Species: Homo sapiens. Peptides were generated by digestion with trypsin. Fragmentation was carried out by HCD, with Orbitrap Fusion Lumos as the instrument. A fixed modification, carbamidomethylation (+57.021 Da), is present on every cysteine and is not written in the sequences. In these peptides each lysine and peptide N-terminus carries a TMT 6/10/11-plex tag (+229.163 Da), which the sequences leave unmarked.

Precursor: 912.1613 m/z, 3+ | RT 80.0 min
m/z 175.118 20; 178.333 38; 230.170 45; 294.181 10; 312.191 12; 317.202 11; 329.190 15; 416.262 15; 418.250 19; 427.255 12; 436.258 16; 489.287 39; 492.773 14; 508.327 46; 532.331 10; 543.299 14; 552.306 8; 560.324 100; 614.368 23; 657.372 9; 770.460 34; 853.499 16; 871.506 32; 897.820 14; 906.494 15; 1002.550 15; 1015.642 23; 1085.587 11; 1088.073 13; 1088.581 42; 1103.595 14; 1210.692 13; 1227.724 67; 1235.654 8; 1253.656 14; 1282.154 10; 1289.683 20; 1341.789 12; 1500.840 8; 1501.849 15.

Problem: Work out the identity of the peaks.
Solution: y1 = 175.118, y3 = 416.262, y6 = 1015.642, y6++ = 508.327, y8 = 1227.724, y8++ = 614.368, y10 = 1500.840, y16++ = 1088.073, b1 = 317.202, b2 = 418.250, b3 = 489.287, b4 = 560.324, b5 = 657.372, b6 = 770.460, b7 = 871.506, b8 = 1002.550, b9 = 1103.595, y8-NH3 = 1210.692, b7-H2O = 853.499, b9-H2O = 1085.587, a4 = 532.331, p-NH3+++ = 906.494, int. PLT-H2O = 294.181, int. PLT = 312.191, cleaved tag = 230.170

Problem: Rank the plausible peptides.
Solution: STAAPLTMTMCLPDLKEIQR
Certainty: 99%

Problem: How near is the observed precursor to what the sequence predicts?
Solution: With a calculated m/z of 912.1617, the error comes to -0.5 ppm.

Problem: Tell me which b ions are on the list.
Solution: b1, b2, b3, b4, b5, b6, b7, b8 and b9.

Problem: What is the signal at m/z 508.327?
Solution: At m/z 508.327: y6++, corresponding to the last 6 residues (LKEIQR), charge 2+.

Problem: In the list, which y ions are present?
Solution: y1, y3, y6, y8, y10 and y16.